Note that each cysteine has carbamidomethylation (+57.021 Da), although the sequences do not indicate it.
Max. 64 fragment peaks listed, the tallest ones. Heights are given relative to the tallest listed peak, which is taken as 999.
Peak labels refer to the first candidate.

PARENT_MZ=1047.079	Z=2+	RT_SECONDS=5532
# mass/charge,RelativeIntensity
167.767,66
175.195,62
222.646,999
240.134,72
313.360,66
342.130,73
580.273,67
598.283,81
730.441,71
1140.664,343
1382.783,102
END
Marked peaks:
730.441  y7+
1140.664  y11+
1382.783  y13+ +LE
342.130  b3+ +DPE
598.283  b5+ +KQ
580.273  b5-H2O+
Likeliest peptide: DPEKQILEPAIEGTVNVLK
Confidence in the match: highly likely
Next best: nothing close
Molecular formula: C93H157N23O31
Calculated mass: 2092.1416 Da
Taxon: Cajanus cajan
Measured neutral mass: 2092.143 Da

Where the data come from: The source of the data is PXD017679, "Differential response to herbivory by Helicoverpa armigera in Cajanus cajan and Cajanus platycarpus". Species of origin: Cajanus cajan. Proteins were subjected to digestion with trypsin. Tandem mass spectra were obtained on Q Exactive HF.